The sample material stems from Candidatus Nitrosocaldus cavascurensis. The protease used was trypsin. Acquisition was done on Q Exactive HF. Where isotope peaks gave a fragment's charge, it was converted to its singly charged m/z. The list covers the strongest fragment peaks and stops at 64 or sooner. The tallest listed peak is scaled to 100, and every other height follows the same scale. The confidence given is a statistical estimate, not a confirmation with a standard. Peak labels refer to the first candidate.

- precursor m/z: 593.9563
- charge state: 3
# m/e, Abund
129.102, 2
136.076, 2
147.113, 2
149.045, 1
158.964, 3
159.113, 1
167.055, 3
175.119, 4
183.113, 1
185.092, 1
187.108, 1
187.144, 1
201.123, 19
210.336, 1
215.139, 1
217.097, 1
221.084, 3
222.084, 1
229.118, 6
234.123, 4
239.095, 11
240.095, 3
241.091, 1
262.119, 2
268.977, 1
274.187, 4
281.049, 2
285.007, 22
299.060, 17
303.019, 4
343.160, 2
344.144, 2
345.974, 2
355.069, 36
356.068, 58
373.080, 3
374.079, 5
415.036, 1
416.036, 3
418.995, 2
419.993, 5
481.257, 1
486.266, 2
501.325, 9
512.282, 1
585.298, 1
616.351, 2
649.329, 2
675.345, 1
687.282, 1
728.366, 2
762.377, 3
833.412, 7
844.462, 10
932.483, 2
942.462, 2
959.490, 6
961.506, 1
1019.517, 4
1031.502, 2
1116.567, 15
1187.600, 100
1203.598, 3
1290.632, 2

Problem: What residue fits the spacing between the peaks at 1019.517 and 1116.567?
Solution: The peaks are 97.050 apart, matching proline (P) with residue mass 97.053.

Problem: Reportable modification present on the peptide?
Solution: No, none to report.

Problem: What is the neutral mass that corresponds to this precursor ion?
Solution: First m/z − 1.00728, then × 3: 1778.847 Da.

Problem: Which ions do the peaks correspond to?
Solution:
mz,ion
147.11,y1 +K
512.28,y4 +HLD
675.35,y5 +Y
762.38,y6 +S
833.41,y7 +A
932.48,y8 +V
1019.52,y9 +S
1116.57,y10 +P
1203.60,y11 +S
1290.63,y12 +S
229.12,b2 +DL
343.16,b3 +N
129.10,y1-H2O
201.12,a2
136.08,immonium Y

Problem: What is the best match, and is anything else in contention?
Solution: DLNFSSPSVASYHLDK, confident, 99%

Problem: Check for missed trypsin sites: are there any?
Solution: It has none.

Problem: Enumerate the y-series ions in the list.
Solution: y1, y4, y5, y6, y7, y8, y9, y10, y11 and y12.